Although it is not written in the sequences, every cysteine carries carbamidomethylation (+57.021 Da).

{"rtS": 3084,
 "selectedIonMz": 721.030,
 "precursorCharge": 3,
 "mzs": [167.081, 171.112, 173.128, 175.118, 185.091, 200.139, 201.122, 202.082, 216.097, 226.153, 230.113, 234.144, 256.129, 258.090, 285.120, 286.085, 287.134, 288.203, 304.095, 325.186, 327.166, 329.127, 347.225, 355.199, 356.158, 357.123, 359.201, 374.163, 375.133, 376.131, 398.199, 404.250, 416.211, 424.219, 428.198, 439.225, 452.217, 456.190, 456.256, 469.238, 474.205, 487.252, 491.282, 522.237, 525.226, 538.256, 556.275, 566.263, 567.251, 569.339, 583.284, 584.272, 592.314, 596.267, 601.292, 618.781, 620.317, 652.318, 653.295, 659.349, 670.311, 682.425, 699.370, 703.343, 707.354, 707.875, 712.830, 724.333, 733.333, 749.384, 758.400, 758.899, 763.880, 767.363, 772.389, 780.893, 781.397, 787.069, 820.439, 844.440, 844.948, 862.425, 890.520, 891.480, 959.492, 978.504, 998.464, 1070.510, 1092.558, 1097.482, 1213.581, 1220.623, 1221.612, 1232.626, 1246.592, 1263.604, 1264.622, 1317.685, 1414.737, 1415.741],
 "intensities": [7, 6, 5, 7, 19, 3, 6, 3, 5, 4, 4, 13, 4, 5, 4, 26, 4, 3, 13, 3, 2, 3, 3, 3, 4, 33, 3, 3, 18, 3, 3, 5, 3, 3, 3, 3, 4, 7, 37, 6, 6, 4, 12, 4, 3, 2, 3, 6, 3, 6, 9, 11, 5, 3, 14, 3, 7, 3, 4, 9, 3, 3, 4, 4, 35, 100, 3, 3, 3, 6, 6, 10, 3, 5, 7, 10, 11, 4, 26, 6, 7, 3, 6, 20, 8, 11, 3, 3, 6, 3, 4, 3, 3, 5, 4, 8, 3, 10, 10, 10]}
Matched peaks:
167.081 → internal PS-H2O
171.112 → internal AV
175.118 → y1+
185.091 → internal PS
216.097 → internal SQ
286.085 → b2-H2O+
304.095 → b2+
357.123 → b3-H2O+
359.201 → y3+
375.133 → b3+
439.225 → y4-NH3+
456.190 → b4-H2O+
456.256 → y4+
474.205 → b4+
525.226 → internal PPSQD
569.339 → y5+
596.267 → internal PPSQDA
659.349 → y12++
682.425 → y6+
699.370 → y13-NH3++
707.875 → y13++
749.384 → y14-H2O++
758.400 → y14++
758.899 → y14++ iso1
844.440 → y16++
844.948 → y16++ iso1
890.520 → y8+
1220.623 → y11+
1317.685 → y12+
1414.737 → y13+
1415.741 → y13+ iso1
Rank 1: (+43.01)-EMAVATTPPSQDAHLLPPSR
Chance of being right: 0.70
Competing matches: something else 0.30
Precursor neutral mass: 2160.068 Da

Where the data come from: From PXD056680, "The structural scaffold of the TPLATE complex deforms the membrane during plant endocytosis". Organism: Arabidopsis thaliana. Cleaved with trypsin.